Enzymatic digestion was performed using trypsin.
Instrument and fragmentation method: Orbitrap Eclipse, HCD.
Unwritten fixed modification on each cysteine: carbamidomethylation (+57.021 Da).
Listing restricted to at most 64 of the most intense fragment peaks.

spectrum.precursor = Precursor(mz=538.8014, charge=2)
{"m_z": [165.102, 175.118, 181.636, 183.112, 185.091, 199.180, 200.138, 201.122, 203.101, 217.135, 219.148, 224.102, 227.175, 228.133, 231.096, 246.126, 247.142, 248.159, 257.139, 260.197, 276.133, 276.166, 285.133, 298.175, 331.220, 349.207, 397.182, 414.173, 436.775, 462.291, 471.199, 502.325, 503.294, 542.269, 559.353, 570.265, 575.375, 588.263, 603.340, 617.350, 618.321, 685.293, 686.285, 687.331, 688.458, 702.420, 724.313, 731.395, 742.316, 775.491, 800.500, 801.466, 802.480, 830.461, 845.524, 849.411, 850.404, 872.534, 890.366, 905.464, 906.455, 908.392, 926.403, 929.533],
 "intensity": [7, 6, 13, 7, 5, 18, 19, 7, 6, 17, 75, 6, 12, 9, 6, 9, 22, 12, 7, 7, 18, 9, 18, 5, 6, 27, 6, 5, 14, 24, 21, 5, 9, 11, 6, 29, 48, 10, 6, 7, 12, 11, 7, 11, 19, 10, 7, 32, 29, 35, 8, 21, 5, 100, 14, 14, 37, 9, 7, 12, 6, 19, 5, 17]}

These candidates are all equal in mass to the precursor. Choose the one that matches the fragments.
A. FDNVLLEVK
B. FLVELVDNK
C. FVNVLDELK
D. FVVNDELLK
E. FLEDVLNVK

D; FVVNDELLK. b and y ions matched to peaks: 1 for A, 1 for B, 5 for C, 7 for D and 1 for E.

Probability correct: 99%
What each peak is: 219.15 = a2, 247.14 = b2, 260.20 = y2, 502.33 = y4, 617.35 = y5, 731.40 = y6, 830.46 = y7, 929.53 = y8